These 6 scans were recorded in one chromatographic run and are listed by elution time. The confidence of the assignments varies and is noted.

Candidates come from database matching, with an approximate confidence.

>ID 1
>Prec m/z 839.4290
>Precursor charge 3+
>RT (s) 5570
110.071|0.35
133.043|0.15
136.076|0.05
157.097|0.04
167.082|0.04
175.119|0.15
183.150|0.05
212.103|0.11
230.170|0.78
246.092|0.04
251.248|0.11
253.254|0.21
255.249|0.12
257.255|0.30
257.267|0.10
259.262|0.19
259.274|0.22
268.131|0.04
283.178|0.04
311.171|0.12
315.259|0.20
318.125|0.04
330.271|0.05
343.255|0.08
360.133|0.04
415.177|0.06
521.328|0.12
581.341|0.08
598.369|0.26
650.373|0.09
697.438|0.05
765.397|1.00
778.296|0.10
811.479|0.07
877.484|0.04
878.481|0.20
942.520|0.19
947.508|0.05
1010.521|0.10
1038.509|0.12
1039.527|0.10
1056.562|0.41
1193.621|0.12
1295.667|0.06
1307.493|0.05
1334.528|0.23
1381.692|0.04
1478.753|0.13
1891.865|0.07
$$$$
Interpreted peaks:
* 175.119 = y1
* 598.369 = y5
* 697.438 = y6
* 811.479 = y7
* 942.520 = y8
* 1056.562 = y9
* 1193.621 = y10
* 1381.692 = y12
* 1478.753 = y13
* 521.328 = b2
* 650.373 = b3
* 765.397 = b4
* 878.481 = b5
* 1038.509 = b6
* 581.341 = y5-17
* 1039.527 = y9-17
* 330.271 = a1
* 1010.521 = a6
* 212.103 = int PN
* 246.092 = int NM
* 311.171 = int NVP
* 360.133 = int NMN
* 110.071 = immonium H
* 133.043 = immonium C(cam)
* 136.076 = immonium Y
* 230.170 = whole tag
Proposed peptide: K(+229.16)YEDIC(+57.02)PSTHNMNVPNVIR
Confidence: strong
Other candidates: -
Formula: C105[13C]4H175N30[15N]O33S2; Explained intensity: 67%; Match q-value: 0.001

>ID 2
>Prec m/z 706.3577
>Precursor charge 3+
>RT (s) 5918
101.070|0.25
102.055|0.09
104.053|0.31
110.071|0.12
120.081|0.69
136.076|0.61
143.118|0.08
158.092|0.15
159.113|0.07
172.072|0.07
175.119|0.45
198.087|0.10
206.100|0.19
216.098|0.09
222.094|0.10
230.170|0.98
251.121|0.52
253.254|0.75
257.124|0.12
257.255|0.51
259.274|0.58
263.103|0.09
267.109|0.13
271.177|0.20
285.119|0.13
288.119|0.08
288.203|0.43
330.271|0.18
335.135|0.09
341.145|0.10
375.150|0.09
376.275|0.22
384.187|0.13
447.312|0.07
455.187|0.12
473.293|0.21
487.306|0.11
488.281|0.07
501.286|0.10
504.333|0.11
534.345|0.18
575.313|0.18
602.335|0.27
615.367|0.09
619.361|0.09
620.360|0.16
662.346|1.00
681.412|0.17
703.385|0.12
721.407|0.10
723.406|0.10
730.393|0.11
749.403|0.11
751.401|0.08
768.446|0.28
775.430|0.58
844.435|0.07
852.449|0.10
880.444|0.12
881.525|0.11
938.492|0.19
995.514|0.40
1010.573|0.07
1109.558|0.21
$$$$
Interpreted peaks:
* 175.119 = y1
* 288.203 = y2
* 488.281 = y4
* 575.313 = y5
* 662.346 = y6
* 775.430 = y7
* 938.492 = y8
* 995.514 = y9
* 1109.558 = y10
* 751.401 = b4
* 880.444 = b5
* 158.092 = y1-17
* 271.177 = y2-17
* 251.121 = a2
* 723.406 = a4
* 852.449 = a5
* 172.072 = int NG
* 263.103 = int FD
* 288.119 = int SAE
* 335.135 = int NGY
* 375.150 = int SSAE
* 473.293 = int DK(+229.16)
* 487.306 = int K(+229.16)E
* 602.335 = int DK(+229.16)E
* 615.367 = int K(+229.16)EQ
* 620.360 = int FDK(+229.16)
* 730.393 = int DK(+229.16)EQ
* 749.403 = int FDK(+229.16)E
* 101.070 = immonium Q
* 102.055 = immonium E
* 104.053 = immonium M
* 120.081 = immonium F
* 136.076 = immonium Y
* 230.170 = whole tag
Proposed peptide: MFDK(+229.16)EQNGYISSAELR
Confidence: very strong
Other candidates: -
Formula: C89[13C]4H146N23[15N]O30S; Explained intensity: 64%; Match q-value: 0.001

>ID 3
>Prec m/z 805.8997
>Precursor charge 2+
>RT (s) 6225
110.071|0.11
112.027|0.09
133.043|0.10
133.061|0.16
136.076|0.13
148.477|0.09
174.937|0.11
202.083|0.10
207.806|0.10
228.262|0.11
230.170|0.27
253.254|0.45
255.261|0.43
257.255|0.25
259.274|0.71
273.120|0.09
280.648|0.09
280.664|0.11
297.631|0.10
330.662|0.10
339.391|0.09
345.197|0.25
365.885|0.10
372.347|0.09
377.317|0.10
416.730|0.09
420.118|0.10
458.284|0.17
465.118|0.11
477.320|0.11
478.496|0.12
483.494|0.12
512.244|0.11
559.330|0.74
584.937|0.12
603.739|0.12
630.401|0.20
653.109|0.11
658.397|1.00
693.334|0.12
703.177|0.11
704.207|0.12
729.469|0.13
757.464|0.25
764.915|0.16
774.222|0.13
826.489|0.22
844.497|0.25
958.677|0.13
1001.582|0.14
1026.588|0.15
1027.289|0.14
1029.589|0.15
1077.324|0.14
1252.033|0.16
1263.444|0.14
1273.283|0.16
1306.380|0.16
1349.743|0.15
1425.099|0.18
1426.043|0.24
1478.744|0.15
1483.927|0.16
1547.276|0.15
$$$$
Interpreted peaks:
* 133.061 = y1
* 345.197 = b1
* 458.284 = b2
* 559.330 = b3
* 658.397 = b4
* 757.464 = b5
* 844.497 = b6
* 1029.589 = b8
* 1478.744 = b12
* 826.489 = b6-18
* 630.401 = a4
* 729.469 = a5
* 1001.582 = a8
* 273.120 = int SNA
* 133.043 = immonium C(cam)
* 230.170 = whole tag
Proposed peptide: (+229.16)-DLTVVSNASC(+57.02)TTN
Confidence: very strong
Other candidates: -
Formula: C62[13C]4H112N17[15N]O26S; Explained intensity: 37%; Cleavage: one end was not made by the enzyme

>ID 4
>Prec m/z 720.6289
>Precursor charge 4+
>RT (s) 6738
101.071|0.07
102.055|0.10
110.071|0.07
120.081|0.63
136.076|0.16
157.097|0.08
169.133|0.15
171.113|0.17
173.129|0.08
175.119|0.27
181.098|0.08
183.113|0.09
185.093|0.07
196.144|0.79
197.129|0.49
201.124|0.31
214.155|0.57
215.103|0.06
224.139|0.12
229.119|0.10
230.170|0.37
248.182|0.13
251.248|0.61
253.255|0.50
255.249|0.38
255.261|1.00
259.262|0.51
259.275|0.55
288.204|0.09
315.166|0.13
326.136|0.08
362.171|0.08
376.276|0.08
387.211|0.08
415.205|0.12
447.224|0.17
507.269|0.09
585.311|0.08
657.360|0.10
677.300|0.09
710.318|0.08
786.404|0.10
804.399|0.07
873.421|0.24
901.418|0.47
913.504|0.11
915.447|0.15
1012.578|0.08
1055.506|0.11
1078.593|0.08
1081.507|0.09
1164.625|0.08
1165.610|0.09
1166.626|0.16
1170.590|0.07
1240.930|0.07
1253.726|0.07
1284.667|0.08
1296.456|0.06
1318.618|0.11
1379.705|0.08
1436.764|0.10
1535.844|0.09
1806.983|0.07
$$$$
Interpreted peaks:
* 175.119 = y1
* 507.269 = y4
* 1436.764 = y10
* 1535.844 = y11
* 804.399 = b7
* 224.139 = b2-18
* 786.404 = b7-18
* 901.418 = b8-17
* 101.071 = a1
* 214.155 = a2
* 415.205 = int SRGN
* 102.055 = immonium E
* 120.081 = immonium F
* 230.170 = whole tag
Proposed peptide: QIFDSRGNPTVEVDLNTEK(+229.16)GQFR
Confidence: weak
Other candidates: -

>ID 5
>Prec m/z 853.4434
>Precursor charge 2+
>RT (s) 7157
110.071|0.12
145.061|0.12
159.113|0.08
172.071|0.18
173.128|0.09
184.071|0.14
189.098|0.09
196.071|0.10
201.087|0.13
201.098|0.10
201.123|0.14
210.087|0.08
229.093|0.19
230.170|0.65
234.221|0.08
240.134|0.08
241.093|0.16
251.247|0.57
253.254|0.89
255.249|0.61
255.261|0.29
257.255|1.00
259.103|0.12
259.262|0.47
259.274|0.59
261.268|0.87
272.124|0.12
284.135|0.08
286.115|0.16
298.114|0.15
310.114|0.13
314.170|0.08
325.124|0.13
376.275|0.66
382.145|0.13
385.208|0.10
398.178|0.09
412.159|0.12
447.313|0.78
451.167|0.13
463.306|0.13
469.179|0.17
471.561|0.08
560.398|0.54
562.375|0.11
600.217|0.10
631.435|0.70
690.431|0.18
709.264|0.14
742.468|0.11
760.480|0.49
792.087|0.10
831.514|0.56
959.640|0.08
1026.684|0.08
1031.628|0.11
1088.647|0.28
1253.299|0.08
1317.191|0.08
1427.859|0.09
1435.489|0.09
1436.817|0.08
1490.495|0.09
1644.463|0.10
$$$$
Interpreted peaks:
* 376.275 = y1
* 447.313 = y2
* 560.398 = y3
* 631.435 = y4
* 760.480 = y5
* 831.514 = y6
* 1031.628 = y8
* 1088.647 = y9
* 145.061 = b2
* 259.103 = b4
* 742.468 = y5-18
* 184.071 = b3-18
* 241.093 = b4-18
* 298.114 = b5-18
* 412.159 = b7-18
* 469.179 = b8-18
* 600.217 = b9-18
* 172.071 = int GGG
* 229.093 = int GGGG
* 272.124 = int AEA
* 314.170 = int LAE
* 385.208 = int LAEA
* 230.170 = whole tag
Proposed peptide: SGGGGGGGMGSLAEALAK(+229.16)
Confidence: very strong
Other candidates: -
Formula: C67[13C]4H121N20[15N]O25S; Explained intensity: 43%; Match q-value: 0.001

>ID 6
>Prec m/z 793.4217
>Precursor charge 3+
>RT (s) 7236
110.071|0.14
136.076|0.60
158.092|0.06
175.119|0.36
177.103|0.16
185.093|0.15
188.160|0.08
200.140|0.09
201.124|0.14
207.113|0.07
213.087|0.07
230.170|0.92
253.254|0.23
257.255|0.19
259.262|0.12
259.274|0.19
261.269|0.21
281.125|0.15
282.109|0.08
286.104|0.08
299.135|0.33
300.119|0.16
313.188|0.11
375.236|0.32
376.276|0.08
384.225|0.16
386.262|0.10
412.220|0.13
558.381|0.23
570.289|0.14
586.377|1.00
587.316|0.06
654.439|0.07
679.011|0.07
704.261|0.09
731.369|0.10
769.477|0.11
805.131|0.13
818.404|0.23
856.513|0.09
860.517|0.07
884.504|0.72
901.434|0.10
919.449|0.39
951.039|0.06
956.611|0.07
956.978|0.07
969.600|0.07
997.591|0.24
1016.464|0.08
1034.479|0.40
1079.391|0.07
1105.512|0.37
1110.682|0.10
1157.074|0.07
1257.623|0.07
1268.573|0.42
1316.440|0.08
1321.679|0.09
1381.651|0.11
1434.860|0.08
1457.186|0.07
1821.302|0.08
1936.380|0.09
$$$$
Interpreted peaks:
* 175.119 = y1
* 375.236 = y3
* 587.316 = y5
* 731.369 = y7
* 818.404 = y8
* 919.449 = y9
* 1034.479 = y10
* 1105.512 = y11
* 1268.573 = y12
* 1381.651 = y13
* 586.377 = b3
* 884.504 = b6
* 997.591 = b7
* 1110.682 = b8
* 158.092 = y1-17
* 570.289 = y5-17
* 901.434 = y9-18
* 1016.464 = y10-18
* 201.124 = a2
* 558.381 = a3
* 856.513 = a6
* 969.600 = a7
* 185.093 = int PS
* 213.087 = int PD
* 281.125 = int PSN-18
* 282.109 = int SPD-18
* 299.135 = int PSN
* 300.119 = int SPD
* 412.220 = int PSNI
* 136.076 = immonium Y
* 230.170 = whole tag
Proposed peptide: DLK(+229.16)PSNILYADTSGSPDSLR
Confidence: very strong
Other candidates: -
Formula: C100[13C]4H169N26[15N]O36; Explained intensity: 71%; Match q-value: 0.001

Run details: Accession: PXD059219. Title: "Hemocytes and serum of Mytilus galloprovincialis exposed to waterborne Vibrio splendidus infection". Sampled organism(s): Mytilus galloprovincialis. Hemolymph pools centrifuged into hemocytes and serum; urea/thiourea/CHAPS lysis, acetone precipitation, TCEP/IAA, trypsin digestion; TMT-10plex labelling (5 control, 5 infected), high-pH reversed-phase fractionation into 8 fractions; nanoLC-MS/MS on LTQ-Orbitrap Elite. Experimental condition: run type: fraction series; material: hemocytes; tmt mix: 5 control and 5 Vibrio splendidus infected pools; fraction: high pH fraction 4. Protein digestion was performed with trypsin. Mass spectrometer used: LTQ Orbitrap Elite.